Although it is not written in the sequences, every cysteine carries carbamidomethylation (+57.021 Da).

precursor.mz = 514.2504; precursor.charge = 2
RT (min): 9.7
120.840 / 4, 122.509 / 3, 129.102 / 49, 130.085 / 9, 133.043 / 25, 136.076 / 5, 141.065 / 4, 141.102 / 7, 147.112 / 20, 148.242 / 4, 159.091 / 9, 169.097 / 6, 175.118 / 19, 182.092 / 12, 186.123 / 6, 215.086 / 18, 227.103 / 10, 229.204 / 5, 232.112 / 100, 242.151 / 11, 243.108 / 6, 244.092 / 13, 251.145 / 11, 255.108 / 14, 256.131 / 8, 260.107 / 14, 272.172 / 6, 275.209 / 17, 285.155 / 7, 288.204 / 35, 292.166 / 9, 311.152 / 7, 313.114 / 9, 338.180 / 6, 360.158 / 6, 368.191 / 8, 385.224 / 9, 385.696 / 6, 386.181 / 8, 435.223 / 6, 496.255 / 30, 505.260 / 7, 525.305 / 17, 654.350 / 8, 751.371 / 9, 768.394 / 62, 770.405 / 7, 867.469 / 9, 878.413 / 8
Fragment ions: 147.112 (y1+ +K), 275.209 (y2+ +K), 525.305 (y4+ +SY), 654.350 (y5+ +E), 768.394 (y6+ +N), 867.469 (y7+ +V), 260.107 (b2+ +CV), 129.102 (y1-H2O+), 130.085 (y1-NH3+), 751.371 (y6-NH3+), 133.043 (a1+), 232.112 (a2+), 244.092 (int(NE)), 292.166 (int(YK)), 136.076 (imm. Y)
Top hit: CVNESYKK, 0.90
Bonds covered: 6 of 7

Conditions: The material is from Mus musculus. FASP digestion with trypsin, immunoaffinity enrichment of carbamyl-lysine peptides with a pan-anti-carbamyl lysine antibody, desalting; nanoLC C18 reversed-phase on an Orbitrap Fusion Lumos, data-dependent acquisition with HCD fragmentation. The sample: material: liver; extract: carbamyl-lysine peptide immunoenrichment. The proteins had been digested by trypsin. Acquisition details: instrument Orbitrap Fusion Lumos, fragmentation HCD.